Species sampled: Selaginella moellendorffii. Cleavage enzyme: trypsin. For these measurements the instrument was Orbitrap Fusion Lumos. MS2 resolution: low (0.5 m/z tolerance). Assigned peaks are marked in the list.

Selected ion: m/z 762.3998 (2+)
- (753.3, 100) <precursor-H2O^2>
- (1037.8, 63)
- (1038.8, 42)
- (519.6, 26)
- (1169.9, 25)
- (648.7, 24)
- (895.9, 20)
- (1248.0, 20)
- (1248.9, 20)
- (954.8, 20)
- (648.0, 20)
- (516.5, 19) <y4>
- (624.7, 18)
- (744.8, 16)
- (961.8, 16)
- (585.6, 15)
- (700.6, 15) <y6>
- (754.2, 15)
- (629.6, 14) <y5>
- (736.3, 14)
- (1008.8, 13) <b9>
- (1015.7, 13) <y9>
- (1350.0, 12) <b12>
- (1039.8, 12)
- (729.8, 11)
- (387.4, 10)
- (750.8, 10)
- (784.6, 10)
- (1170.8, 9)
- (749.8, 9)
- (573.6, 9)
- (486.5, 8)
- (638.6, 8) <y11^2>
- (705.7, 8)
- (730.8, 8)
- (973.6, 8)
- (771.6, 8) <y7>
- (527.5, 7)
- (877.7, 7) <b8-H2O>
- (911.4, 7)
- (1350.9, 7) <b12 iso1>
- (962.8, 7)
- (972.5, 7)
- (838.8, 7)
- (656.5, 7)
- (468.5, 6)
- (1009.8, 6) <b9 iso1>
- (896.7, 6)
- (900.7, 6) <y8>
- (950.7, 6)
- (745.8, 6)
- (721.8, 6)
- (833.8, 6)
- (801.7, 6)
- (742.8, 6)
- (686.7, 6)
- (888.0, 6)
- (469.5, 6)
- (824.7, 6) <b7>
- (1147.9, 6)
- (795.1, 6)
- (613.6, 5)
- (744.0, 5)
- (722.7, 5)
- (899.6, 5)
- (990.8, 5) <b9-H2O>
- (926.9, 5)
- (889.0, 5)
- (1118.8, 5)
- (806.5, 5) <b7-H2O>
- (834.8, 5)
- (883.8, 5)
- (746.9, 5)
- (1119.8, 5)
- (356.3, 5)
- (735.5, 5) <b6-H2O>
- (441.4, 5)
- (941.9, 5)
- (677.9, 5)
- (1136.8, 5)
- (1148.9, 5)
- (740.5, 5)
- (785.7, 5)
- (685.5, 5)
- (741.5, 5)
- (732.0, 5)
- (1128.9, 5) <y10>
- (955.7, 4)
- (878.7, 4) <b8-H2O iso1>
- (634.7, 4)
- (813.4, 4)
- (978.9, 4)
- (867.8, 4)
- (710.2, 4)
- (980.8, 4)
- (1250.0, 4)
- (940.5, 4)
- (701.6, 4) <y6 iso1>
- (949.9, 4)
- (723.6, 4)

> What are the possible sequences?
TFFLDEAAINQVR (almost certain)

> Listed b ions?
b7, b9 and b12.

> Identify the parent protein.
Germin-like protein (SELMODRAFT_114518, D8SDL8), residues 201 to 213 (shared; other genes: 1).